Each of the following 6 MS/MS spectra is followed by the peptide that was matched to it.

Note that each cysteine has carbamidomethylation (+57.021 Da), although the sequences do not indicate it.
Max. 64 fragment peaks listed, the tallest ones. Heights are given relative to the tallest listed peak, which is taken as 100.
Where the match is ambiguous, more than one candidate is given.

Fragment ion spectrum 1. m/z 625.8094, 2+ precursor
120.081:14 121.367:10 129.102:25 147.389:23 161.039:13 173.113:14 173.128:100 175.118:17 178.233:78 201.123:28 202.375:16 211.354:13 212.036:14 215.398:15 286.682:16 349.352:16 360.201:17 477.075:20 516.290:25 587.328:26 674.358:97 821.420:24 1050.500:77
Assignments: 120.081 (immonium F); 173.128 (a2); 175.118 (y1); 201.123 (b2); 360.201 (y3); 516.290 (y5); 587.328 (y6); 674.358 (y7); 821.420 (y8); 1050.500 (y10)
Interpretation: SINDFSAGVANR
Confidence in the match: almost certain, 99%
PTMs: none
Error: -0.7 ppm
Bond coverage: 7 of 11
Observed mass: 1249.604 Da

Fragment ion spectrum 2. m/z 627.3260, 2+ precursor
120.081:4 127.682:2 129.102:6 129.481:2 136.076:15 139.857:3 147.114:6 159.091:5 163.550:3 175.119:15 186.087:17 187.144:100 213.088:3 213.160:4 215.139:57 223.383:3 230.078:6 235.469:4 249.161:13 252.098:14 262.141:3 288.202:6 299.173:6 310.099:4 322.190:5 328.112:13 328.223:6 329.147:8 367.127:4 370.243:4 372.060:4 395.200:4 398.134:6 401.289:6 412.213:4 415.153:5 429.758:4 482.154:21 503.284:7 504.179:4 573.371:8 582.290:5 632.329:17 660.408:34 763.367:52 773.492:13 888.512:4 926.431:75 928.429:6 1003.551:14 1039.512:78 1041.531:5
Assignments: 129.102 (y1-H2O); 136.076 (immonium Y); 147.114 (y1); 187.144 (a2); 215.139 (b2); 328.223 (b3); 370.243 (y3-H2O); 503.284 (y4); 504.179 (internal MEDQ); 632.329 (y5); 763.367 (y6); 926.431 (y7); 1039.512 (y8)
Interpretation: TIIYMEDQLK
Confidence in the match: almost certain, 99%
PTMs: none
Error: +0.1 ppm
Bond coverage: 6 of 9
Observed mass: 1252.637 Da

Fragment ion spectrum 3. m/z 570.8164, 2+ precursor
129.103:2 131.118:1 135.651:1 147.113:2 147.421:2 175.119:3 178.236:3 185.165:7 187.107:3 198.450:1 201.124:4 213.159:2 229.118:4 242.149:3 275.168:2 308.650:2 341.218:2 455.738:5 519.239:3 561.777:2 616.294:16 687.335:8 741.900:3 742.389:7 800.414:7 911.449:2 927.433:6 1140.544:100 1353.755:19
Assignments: 129.103 (y1-H2O); 147.113 (y1); 185.165 (a2); 213.159 (b2); 275.168 (y2); 308.650 (y5++); 341.218 (b3); 455.738 (y8-H2O++); 519.239 (y4); 616.294 (y5); 687.335 (y6); 800.414 (y7); 911.449 (y8-NH3)
Interpretation: VLQIAPN(deam)EQK
Confidence in the match: highly likely, 95%
PTMs: deamidation on N7
Error: -0.3 ppm
Bond coverage: 7 of 9
Observed mass: 1139.618 Da

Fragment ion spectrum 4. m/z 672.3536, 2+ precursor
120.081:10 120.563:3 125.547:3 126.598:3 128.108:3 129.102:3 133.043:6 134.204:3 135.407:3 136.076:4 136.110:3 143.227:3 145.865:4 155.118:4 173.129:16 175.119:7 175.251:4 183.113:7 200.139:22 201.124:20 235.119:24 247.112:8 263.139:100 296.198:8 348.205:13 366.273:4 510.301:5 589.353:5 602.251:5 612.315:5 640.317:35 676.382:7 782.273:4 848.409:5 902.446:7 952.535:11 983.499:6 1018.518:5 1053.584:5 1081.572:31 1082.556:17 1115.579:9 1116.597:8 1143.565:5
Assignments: 120.081 (immonium F); 136.076 (immonium Y); 173.129 (a2); 183.113 (b2-H2O); 201.124 (b2); 235.119 (internal PH); 263.139 (y2); 296.198 (b3-H2O); 348.205 (internal PHI); 676.382 (b6); 902.446 (y7); 952.535 (b8); 1081.572 (b9)
Interpretation: VTLQPHIYEPF
Confidence in the match: almost certain, 99%
PTMs: none
Error: +0.4 ppm
Bond coverage: 5 of 10
Observed mass: 1342.693 Da

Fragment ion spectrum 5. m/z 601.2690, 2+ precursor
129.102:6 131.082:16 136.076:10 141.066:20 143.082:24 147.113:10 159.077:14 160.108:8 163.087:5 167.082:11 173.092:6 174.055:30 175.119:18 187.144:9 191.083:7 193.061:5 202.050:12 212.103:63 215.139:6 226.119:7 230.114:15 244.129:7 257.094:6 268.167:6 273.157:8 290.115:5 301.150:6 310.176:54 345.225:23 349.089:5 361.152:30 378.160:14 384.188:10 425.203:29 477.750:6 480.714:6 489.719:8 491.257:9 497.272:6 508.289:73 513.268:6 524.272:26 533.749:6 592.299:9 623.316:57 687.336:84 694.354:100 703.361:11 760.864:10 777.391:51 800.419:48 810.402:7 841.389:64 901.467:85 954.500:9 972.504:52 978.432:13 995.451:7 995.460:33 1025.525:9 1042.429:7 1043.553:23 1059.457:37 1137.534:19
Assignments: 136.076 (immonium Y); 143.082 (b2); 175.119 (y1); 345.225 (y3); 361.152 (b3); 491.257 (y4-NH3); 508.289 (y4); 623.316 (y5); 694.354 (y6); 777.391 (y7-CH4SO); 841.389 (y7); 995.460 (y8-CH4SO); 1042.429 (y8-NH3); 1059.457 (y8)
Interpretation: AAW(diox)M(ox)ADYGIR
Confidence in the match: highly likely, 90%
PTMs: dioxidation on W3 and oxidation on M4
Error: +0.1 ppm
Bond coverage: 7 of 9
Observed mass: 1200.523 Da

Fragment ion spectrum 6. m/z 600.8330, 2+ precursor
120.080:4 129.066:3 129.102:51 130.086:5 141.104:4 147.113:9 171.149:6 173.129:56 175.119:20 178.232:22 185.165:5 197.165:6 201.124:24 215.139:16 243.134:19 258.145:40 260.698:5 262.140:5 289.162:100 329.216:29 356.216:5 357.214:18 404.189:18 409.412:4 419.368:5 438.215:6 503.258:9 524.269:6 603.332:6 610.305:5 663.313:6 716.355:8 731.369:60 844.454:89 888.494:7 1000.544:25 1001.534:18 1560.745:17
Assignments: 173.129 (a2); 175.119 (y1); 201.124 (b2); 215.139 (internal IE-CO); 243.134 (internal IE); 258.145 (b3); 289.162 (y2); 329.216 (a4); 357.214 (b4); 404.189 (y3); 503.258 (y4); 731.369 (y6); 844.454 (y7); 1000.544 (y9)
Interpretation: SLGVIEVVN(deam)NR
Confidence in the match: highly likely, 95%
PTMs: deamidation on N9
Error: +0.4 ppm
Bond coverage: 8 of 10
Observed mass: 1199.651 Da

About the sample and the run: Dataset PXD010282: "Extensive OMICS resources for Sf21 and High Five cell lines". The study's record names Spodoptera frugiperda and Trichoplusia ni. Enzymatic digestion was performed using trypsin. Fragments with a clear isotope pattern were recalculated as singly charged ions.